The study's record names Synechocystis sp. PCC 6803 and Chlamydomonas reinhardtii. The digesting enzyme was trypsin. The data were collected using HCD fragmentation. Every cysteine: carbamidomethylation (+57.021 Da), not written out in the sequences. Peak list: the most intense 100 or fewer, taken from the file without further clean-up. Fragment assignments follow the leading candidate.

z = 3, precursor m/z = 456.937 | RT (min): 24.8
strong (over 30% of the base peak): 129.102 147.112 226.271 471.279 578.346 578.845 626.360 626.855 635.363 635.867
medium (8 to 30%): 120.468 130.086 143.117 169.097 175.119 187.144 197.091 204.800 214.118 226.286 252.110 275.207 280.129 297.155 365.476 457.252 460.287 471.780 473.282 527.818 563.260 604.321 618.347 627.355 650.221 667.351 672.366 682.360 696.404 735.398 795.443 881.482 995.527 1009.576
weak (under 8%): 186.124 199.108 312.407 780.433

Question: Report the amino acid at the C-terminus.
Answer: Lysine, symbol K.

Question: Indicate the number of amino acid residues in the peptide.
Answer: Residue count: 12.

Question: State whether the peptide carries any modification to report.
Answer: No, none.

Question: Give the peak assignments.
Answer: 147.112 (y1 +K), 275.207 (y2 +K), 460.287 (y4 +GQ), 672.366 (y6 +PD), 471.279 (y8^2+ +IR), 527.818 (y9^2+ +L), 578.346 (y10^2+ +T), 635.363 (y11^2+ +N), 214.118 (b2 +VN), 129.102 (y1-18), 130.086 (y1-17), 626.360 (y11-18^2+), 626.855 (y11-17^2+), 197.091 (b2-17), 297.155 (b3-18), 186.124 (a2), 471.780 (y8^2+ isotope), 578.845 (y10^2+ isotope), 627.355 (y11-17^2+ isotope), 635.867 (y11^2+ isotope)

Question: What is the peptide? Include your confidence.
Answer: {"VNTLIRPDGQKK": 0.99}